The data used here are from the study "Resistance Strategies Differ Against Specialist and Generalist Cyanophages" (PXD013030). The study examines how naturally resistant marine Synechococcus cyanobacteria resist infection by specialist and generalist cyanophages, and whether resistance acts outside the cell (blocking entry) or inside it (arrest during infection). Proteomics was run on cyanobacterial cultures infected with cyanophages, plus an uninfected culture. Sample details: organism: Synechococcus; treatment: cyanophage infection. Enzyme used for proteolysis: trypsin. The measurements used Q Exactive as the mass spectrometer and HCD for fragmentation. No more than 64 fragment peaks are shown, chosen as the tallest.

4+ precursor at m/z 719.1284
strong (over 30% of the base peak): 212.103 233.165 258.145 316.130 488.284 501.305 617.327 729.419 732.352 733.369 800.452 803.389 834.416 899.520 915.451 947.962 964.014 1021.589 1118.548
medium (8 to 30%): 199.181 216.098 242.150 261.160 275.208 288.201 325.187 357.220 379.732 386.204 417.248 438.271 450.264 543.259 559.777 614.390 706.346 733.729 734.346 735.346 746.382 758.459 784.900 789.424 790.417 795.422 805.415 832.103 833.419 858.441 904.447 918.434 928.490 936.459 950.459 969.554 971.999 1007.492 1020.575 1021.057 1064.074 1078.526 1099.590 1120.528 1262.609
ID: SGLQNAASIAGM[+57.0215]VLTTEC[+57.0215]IVADLPEKK
Estimated probability: 0.20
Other contenders: SGLQNAASIAGMVLTTE[+57.0215]C[+57.0215]IVADLPEKK (prob. 0.15)
Measured neutral mass: 2872.484 Da
Ions assigned, assuming the first: 800.452 is y7, 899.520 is y8, 501.305 is y4, 729.419 is y6, 258.145 is b3, 971.999 is y17-H2O^2, 614.390 is y5, 1064.074 is y19-H2O^2, 450.264 is y8^2, 242.150 is y4-H2O^2, 275.208 is y2, 386.204 is b4